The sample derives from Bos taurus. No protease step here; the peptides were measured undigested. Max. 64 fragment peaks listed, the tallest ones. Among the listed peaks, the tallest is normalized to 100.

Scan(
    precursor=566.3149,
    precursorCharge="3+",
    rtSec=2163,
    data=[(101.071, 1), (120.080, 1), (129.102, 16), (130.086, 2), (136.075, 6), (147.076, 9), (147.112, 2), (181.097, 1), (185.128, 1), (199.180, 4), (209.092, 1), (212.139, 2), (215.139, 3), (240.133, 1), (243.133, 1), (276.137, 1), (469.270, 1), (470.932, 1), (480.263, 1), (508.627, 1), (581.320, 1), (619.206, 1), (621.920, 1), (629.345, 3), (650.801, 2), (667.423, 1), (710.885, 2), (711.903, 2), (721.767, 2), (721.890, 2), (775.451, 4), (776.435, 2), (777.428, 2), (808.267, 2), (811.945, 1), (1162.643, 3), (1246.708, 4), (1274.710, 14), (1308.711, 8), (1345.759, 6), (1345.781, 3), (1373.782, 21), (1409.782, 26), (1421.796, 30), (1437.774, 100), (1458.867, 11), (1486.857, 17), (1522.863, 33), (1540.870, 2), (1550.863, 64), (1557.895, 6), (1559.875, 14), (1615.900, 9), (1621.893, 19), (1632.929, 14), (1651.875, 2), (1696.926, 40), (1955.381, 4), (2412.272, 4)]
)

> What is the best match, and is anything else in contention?
M(ox)KLFRAQRNLYIAG, probability 99%

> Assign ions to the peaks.
101.07 = Q immonium, 120.08 = F immonium, 136.08 = Y immonium, 147.08 = y2, 185.13 = IA internal, 212.14 = b2-CH4SO, 276.14 = b2, 581.32 = b9 2+, 629.35 = b10-NH3 2+, 775.45 = y13 2+, 1246.71 = a10, 1274.71 = b10, 1308.71 = y11, 1373.78 = b11-CH4SO, 1409.78 = a11, 1421.80 = y12, 1437.77 = b11, 1486.86 = b12-CH4SO, 1522.86 = a12, 1550.86 = b12, 1557.90 = b13-CH4SO, 1621.89 = b13, 1696.93 = parent

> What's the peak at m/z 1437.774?
m/z 1437.774 is b11: the first 11 residues (MKLFRAQRNLY), charge 1+.

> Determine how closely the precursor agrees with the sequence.
Calculation gives m/z 566.3154, hence an error of -0.8 ppm.

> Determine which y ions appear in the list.
y2, y11, y12 and y13.